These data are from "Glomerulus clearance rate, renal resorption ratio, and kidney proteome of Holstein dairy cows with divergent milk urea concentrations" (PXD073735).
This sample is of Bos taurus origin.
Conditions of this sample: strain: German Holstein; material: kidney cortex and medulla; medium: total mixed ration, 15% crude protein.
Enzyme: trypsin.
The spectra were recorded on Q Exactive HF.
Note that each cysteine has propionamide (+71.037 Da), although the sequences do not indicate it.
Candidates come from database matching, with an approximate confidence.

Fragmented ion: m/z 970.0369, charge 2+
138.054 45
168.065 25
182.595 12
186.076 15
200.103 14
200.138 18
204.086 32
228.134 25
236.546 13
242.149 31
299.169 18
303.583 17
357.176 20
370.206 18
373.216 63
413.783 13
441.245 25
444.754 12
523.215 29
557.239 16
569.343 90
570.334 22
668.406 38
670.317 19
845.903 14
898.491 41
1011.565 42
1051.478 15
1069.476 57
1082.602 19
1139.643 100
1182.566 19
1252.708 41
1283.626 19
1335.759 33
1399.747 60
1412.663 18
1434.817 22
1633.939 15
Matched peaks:
373.216 y3
569.343 y5
668.406 y6
898.491 y8
1011.565 y9
1082.602 y10
1139.643 y11
570.334 y11(2+)
1252.708 y12
1399.747 y13
242.149 b2
370.206 b3
441.245 b4
1335.759 y13-64
1434.817 y14-64
670.317 b6-17
200.103 int(QA)
299.169 int(QAV)
Rank 1: LQQAVM(ox)LGALTEVPVPTR, very strong
Modifications: oxidation on M6
Molecular formula: C85H147N23O26S
Monoisotopic mass: 1938.0608 Da
Mass error: -0.8 ppm
Intensity explained: 61%
Cleavages seen: 12 of 17
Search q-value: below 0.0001
Stretches of unproven order: L1-Q2, T11-E12, P14-V15, P16-R18
Probable second peptide in the scan: NLEAVETLGSTSTICSDK, 2+, precursor 969.97. Ions: b2 228.134, b3 357.176, y4 523.215, y10 1069.476, y11 1182.566